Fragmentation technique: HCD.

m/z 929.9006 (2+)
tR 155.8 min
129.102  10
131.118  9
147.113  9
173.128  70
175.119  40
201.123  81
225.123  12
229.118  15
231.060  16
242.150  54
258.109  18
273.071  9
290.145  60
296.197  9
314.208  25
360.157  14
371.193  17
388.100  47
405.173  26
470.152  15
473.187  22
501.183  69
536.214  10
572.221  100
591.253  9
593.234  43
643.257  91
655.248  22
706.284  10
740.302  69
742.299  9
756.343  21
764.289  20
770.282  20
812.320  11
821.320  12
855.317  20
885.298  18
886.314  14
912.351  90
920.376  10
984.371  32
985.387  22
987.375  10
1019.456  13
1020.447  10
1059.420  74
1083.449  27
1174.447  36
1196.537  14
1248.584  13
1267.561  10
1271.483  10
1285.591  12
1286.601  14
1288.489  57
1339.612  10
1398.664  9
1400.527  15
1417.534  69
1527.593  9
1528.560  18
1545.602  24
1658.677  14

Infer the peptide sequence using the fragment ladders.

Since the precursor at m/z 929.9006 has charge 2+, its neutral mass is 1857.787 Da.

The y series goes from the C-terminus, and its starting value is water plus a proton (19.018):
y1 175.119: +156.101 = R
y2 290.145: +115.026 = D
y3 405.173: +115.028 = D
y4 536.214: +131.041 = M
y5 593.234: +57.020 = G
y6 740.302: +147.068 = F
y8 912.351: +172.049 = possibly D + G (order not shown)
y9 1059.420: +147.069 = F
y10 1174.447: +115.027 = D
y11 1288.489: +114.042 = N
y12 1417.534: +129.045 = E
y13 1545.602: +128.068 = Q
y14 1658.677: +113.075 = L/I
Last y ion to MH+: 200.12 = possibly L/I + S, or T + V (order not shown)

Reading the b ions from the N-terminus, with a proton (1.007) as the start:
b2 201.123: +200.116 = possibly L/I + S, or T + V (order not shown)
b3 314.208: +113.085 = L/I

These singly charged ions give only part of the sequence: [200.116]LQENDF[172.049]FGMDDR. Mass does not tell L from I, so L stands for either.

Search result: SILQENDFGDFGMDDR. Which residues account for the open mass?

SI weighs 200.116, for the gap of 200.116.
GD weighs 172.048, for the gap of 172.049.
Whole peptide: calculated 1857.784 Da, measured 1857.787.

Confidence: very high
Ions assigned: 175.119 y1+ | 290.145 y2+ | 405.173 y3+ | 536.214 y4+ | 593.234 y5+ | 740.302 y6+ | 912.351 y8+ | 1059.420 y9+ | 1174.447 y10+ | 1288.489 y11+ | 1417.534 y12+ | 1545.602 y13+ | 1658.677 y14+ | 201.123 b2+ | 314.208 b3+ | 1527.593 y13-H2O+ | 1528.560 y13-NH3+ | 764.289 y13-H2O++ | 821.320 y14-NH3++ | 296.197 b3-H2O+ | 173.128 a2+ | 231.060 internal DD | 242.150 internal LQ | 258.109 internal QE | 371.193 internal LQE